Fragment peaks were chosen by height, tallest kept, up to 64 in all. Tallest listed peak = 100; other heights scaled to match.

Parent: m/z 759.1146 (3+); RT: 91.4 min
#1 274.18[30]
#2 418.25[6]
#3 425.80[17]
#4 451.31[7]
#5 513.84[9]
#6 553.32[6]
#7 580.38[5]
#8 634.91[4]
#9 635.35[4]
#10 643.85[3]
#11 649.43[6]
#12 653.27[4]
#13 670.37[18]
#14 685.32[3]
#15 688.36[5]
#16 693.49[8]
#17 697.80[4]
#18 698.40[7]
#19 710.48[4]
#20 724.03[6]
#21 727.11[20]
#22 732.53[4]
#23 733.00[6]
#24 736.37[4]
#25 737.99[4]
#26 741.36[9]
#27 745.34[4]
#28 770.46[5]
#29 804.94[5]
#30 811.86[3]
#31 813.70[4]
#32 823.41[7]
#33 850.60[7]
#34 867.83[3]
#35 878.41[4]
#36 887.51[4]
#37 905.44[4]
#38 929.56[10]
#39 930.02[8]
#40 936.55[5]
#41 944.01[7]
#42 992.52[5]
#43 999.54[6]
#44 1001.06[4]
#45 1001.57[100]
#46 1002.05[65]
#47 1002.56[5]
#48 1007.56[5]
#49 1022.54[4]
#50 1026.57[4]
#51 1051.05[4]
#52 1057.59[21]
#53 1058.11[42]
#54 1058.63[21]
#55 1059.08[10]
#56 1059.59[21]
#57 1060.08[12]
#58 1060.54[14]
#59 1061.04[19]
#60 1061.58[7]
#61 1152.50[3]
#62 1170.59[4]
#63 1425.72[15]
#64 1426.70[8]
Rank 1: [TMTpro]-LK[TMTpro]PGTYALSSFLDVR (99%)
Theoretical neutral mass: 2274.3233 Da | Cleavages seen: 12 of 14 | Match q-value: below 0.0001 | Protein match: Putative secreted peptidase (KY5_2507c, A0A291Q7P9) | Protein's organism: Streptomyces formicae | Order not shown by the fragments: P3-T5
What each peak is:
mz,ion
274.18,y_2
418.25,b_1
425.80,b_2 2+
553.32,b_5 2+
634.91,b_6 2+
649.43,y_5
670.37,b_7 2+
727.11,b_8 2+
736.37,y_6
770.46,b_9 2+
823.41,y_7
850.60,b_2
887.51,b_11 2+
929.56,y_14 2+ or b_3-H2O
936.55,y_8
944.01,b_12 2+
1001.57,b_13 2+
1007.56,y_9
1051.05,b_14 2+
1170.59,y_10
1425.72,y_13
1426.70,y_13 13C

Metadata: The origin of the sample is Streptomyces formicae. The sample: material: whole-cell biomass; medium: SFM agar; time: 5 days growth. The peptides come from proteins digested with trypsin. The measurements used Orbitrap Eclipse as the mass spectrometer and CID for fragmentation. Expect fragment mass errors of up to 0.5 m/z.